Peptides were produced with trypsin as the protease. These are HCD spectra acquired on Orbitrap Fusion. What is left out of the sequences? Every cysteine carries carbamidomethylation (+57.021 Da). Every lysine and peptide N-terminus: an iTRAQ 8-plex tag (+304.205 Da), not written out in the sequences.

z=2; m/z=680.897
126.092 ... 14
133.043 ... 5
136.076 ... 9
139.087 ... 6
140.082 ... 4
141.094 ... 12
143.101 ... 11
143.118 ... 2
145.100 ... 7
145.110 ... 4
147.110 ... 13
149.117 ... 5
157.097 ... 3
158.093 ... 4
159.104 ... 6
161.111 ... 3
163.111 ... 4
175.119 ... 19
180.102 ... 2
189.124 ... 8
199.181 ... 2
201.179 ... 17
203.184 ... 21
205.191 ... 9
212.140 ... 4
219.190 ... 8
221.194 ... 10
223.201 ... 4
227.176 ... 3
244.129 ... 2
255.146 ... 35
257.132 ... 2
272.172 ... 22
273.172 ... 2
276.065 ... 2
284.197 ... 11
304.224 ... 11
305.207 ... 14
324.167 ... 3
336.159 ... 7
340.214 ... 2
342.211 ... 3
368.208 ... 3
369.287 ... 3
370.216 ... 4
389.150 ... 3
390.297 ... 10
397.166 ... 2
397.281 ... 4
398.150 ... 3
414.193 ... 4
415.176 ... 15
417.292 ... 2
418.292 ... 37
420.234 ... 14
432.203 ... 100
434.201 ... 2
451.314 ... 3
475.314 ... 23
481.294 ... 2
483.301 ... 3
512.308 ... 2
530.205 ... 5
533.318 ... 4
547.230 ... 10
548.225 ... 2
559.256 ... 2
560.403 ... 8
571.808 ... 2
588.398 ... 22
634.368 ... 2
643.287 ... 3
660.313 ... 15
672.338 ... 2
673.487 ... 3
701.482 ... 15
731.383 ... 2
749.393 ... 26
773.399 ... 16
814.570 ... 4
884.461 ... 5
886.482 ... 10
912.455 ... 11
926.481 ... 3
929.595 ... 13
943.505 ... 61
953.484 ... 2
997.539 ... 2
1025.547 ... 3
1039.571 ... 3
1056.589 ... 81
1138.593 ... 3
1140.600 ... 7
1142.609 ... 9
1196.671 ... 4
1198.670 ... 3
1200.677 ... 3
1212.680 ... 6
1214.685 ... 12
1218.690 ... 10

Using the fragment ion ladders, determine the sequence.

The precursor is at m/z 680.897, its charge is 2+, and its neutral mass is 1359.779 Da.

Beginning at water plus a proton (19.018), read the y ions from the C-terminus:
y1 175.119: +156.101 = R
y2 272.172: +97.053 = P
y3 432.203: +160.031 = C(+57.02)
y4 547.230: +115.027 = D
y5 660.313: +113.083 = L/I
y6 773.399: +113.086 = L/I
y7 886.482: +113.083 = L/I
y8 943.505: +57.023 = G
From the final y ion to the whole peptide (MH+): 417.28 = L/I with the terminal +304.21

b ladder as read from the N-terminus, with a proton (1.007) as the base:
b1 418.292: +417.285 = L/I with the terminal +304.21
b2 475.314: +57.022 = G
b3 588.398: +113.084 = L/I
b4 701.482: +113.084 = L/I
b5 814.570: +113.088 = L/I
b6 929.595: +115.025 = D
MH+ less water exceeds the last b ion by 413.18, corresponding to an unassigned stretch

The matched peptide reads LGLLLDCPR and has a calculated mass of 1359.785 Da. Telling L from I takes more than these masses.

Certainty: secure, 99%
Fragment ions: 432.203 y3 | 943.505 y8 | 418.292 b1 | 255.146 y2-NH3 | 475.314 b2 | 272.172 y2 | 588.398 b3 | 175.119 y1 | 773.399 y6 | 701.482 b4 | 660.313 y5 | 415.176 y3-NH3 | 929.595 b6 | 284.197 int(GLL) | 547.230 y4 | 886.482 y7 | 390.297 a1 | 560.403 a3 | 133.043 imm(C(cam)) | 530.205 y4-NH3 | 158.093 y1-NH3 | 397.281 int(GLLL) | 414.193 y3-H2O | 814.570 b5 | 227.176 int(LL) | 926.481 y8-NH3 | 643.287 y5-NH3 | 389.150 int(LDC) | 673.487 a4 | 199.181 int(LL-CO) | 276.065 int(DC)